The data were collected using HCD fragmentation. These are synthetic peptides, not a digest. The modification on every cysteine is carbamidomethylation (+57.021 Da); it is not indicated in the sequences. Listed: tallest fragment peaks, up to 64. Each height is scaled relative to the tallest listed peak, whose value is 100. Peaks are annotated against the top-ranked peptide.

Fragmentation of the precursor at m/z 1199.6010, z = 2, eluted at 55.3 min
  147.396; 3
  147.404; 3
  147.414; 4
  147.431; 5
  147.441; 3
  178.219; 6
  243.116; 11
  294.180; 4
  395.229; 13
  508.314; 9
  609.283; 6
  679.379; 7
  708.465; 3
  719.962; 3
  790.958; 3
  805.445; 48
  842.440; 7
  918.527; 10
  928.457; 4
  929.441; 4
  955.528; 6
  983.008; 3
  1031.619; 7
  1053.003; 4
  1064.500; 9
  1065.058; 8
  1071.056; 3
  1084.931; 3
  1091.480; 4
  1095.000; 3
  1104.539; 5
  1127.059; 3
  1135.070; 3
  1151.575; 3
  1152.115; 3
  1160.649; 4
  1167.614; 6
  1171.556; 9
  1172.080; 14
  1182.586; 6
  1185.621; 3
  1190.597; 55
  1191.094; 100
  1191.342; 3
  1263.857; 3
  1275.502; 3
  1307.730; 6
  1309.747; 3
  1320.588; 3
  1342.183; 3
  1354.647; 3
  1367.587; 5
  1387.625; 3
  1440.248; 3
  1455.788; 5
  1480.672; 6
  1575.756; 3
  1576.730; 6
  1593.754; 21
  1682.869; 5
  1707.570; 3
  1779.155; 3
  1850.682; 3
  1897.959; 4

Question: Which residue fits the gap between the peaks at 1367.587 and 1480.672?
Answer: Subtraction gives 113.085, which matches the residue mass of leucine or isoleucine (L/I) (113.084).

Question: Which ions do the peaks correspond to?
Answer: y2 at 294.180; y3 at 395.229; y4 at 508.314; y7 at 805.445; y8 at 918.527; y9 at 1031.619; y10 at 1160.649; y11 at 1307.730; y14 at 1682.869; y16 at 1897.959; y19 2+ at 1135.070; b9 at 1091.480; b11 at 1367.587; b12 at 1480.672; b13 at 1593.754; b18 2+ at 1053.003; b13-H2O at 1575.756; b13-NH3 at 1576.730; p-H2O 2+ at 1190.597; p-NH3 2+ at 1191.094

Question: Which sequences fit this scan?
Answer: EKNESQNNFFELLPAEITFK, 99%

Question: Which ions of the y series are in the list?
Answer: y2, y3, y4, y7, y8, y9, y10, y11, y14, y16 and y19.

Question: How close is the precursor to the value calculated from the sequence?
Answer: The deviation from the calculated m/z of 1199.5999 is +0.9 ppm.

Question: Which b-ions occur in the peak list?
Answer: b9, b11, b12, b13 and b18.